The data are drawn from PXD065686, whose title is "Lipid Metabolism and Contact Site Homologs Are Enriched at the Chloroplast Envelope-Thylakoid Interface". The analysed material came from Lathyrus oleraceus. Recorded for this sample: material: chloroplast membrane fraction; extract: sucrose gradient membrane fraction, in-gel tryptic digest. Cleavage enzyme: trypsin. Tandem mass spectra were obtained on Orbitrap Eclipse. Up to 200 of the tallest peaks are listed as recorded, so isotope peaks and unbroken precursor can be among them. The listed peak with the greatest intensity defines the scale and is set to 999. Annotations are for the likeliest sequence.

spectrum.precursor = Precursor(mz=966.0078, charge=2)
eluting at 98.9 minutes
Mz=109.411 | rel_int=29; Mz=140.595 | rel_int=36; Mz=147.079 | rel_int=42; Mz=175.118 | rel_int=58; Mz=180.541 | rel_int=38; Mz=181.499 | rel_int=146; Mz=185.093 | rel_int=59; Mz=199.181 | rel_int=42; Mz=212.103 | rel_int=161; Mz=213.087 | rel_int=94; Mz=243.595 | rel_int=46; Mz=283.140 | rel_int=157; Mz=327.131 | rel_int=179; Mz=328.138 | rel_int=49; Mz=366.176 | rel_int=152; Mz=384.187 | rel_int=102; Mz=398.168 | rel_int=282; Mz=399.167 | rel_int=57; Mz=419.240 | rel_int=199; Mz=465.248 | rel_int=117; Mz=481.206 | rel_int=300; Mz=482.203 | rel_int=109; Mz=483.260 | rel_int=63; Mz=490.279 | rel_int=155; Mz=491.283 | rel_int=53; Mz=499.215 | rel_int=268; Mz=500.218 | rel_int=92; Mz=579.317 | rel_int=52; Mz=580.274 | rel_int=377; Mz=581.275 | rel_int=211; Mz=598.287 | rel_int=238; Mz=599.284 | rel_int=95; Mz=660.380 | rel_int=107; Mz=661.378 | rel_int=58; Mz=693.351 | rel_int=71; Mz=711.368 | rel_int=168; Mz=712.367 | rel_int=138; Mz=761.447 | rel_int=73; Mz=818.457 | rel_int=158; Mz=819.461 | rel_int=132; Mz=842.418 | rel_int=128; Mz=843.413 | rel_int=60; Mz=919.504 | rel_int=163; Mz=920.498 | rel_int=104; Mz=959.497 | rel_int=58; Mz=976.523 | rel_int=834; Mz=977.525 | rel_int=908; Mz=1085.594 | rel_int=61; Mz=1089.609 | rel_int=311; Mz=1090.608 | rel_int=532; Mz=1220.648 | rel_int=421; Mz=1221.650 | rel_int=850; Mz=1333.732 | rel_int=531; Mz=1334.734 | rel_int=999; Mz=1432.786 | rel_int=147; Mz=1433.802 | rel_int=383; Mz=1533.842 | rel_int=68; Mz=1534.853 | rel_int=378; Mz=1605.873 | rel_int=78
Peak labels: 175.118 y1, 185.093 a2, 212.103 int PN, 213.087 b2, 283.140 int PNA, 327.131 b3, 328.138 b3 13C, 384.187 int PNAT, 398.168 b4, 419.240 y3, 481.206 b5-H2O, 483.260 int PNATV, 490.279 y4, 491.283 y4 13C, 499.215 b5, 500.218 b5 13C, 580.274 b6-H2O, 581.275 b6-H2O 13C, 598.287 b6, 660.380 y6, 661.378 y6 13C, 693.351 b7-H2O, 711.368 b7, 712.367 b7 13C, 818.457 y8, 819.461 y8 13C, 842.418 b8, 919.504 y9, 959.497 y10-NH3, 976.523 y10, 977.525 y10 13C, 1089.609 y11, 1220.648 y12, 1333.732 y13, 1432.786 y14, 1533.842 y15
Putative IDs:
* DPNATVIMLGTGTGIAPFR (99%)
Molecular formula: C85H139N23O26S; Calculated mass: 1929.9982 Da; Mass error: +1.5 ppm; Order taken from the database: D1-P2, G12-T13, G14-I15, P17-F18